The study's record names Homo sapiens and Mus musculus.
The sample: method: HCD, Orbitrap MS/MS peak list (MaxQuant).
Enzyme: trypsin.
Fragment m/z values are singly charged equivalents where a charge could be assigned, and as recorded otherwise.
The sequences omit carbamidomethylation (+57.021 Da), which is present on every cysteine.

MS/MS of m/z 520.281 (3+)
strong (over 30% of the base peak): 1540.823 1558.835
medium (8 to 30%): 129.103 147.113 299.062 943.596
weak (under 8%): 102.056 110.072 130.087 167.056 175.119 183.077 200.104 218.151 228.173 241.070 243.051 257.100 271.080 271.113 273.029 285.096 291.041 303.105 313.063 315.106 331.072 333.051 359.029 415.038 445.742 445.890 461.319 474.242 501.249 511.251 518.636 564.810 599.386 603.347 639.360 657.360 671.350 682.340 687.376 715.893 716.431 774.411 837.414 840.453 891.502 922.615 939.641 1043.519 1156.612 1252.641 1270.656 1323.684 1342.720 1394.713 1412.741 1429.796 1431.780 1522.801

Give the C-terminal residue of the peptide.
K, that is, lysine.

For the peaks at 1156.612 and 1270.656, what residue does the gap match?
The two peaks differ by 114.044; this matches asparagine (N), residue mass 114.043.

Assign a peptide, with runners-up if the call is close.
ESGRKVQSGNINAAK
ID confidence: near certain
Alternative assignments: none

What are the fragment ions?
102.056 = a1, 129.103 = y1-H2O, 130.087 = y1-NH3, 147.113 = y1, 218.151 = y2, 639.360 = b6-H2O, 657.360 = b6, 671.350 = b13(2+), 687.376 = y7, 774.411 = y8, 1043.519 = b10, 1156.612 = b11, 1252.641 = b12-H2O, 1270.656 = b12, 1323.684 = b13-H2O, 1394.713 = b14-H2O, 1412.741 = b14, 1429.796 = y14, 1558.835 = prec

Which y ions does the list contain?
y1, y2, y7, y8 and y14.

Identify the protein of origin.
T-complex protein 1 subunit gamma (CCT3, P49368, Homo sapiens), residues 17 to 31 (shared; other genes: 2).

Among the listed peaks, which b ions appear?
b6, b10, b11, b12, b13 and b14.

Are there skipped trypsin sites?
2 in total, after R4 and K5.